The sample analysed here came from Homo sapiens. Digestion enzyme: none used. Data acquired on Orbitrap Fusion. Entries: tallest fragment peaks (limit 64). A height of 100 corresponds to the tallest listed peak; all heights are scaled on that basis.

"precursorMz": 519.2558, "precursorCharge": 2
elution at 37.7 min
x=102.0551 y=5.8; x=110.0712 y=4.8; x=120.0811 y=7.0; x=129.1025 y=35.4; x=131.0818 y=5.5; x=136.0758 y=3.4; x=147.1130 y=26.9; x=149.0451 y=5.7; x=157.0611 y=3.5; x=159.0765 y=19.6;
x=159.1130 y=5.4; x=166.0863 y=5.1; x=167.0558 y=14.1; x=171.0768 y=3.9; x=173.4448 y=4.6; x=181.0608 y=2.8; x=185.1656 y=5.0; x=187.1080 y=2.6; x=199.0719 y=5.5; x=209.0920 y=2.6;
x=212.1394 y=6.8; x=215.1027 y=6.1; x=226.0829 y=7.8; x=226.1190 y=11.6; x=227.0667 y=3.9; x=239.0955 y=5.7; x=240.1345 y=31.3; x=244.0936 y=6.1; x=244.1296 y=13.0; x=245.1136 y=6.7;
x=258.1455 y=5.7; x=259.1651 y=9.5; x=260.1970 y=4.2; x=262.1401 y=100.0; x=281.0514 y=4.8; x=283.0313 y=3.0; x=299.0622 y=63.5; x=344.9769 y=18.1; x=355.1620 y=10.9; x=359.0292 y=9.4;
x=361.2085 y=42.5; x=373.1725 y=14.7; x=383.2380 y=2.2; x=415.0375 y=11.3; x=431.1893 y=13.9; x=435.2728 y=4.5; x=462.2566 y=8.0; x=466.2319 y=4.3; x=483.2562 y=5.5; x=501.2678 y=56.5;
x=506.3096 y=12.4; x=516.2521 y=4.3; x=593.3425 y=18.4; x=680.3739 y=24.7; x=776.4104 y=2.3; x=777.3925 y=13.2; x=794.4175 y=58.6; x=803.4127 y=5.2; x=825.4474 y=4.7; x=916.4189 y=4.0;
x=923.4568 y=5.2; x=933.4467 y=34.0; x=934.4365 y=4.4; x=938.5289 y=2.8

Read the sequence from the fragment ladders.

The 2+ precursor ion, m/z 519.2558, has neutral mass 1036.497 Da.

y-ion series, C-terminus onward, starting at 19.018 (water plus a proton):
y1 166.0863: +147.0685 = F
y3 435.2728: +269.1865 = a gap consistent with L/I + R
y4 506.3096: +71.0368 = A
y5 593.3425: +87.0329 = S
y6 680.3739: +87.0314 = S
y7 794.4175: +114.0436 = N
y8 923.4568: +129.0393 = E
Last y -> MH+ (whole peptide): 114.05 = N

Combined: NENSSA<gap 269.1865>F. These steps give only the mass of each gap.

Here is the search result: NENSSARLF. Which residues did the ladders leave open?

- RL: calculated 269.185, observed 269.1865
Calculated mass 1036.494 Da; observed 1036.497 Da.

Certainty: 0.99
Interpreted peaks: 102.0551 E immonium, 120.0811 F immonium, 166.0863 y1+, 226.0829 b2-H2O+, 227.0667 b2-NH3+, 244.0936 b2+, 435.2728 y3+, 506.3096 y4+, 593.3425 y5+, 680.3739 y6+, 776.4104 y7-H2O+, 777.3925 y7-NH3+, 794.4175 y7+, 923.4568 y8+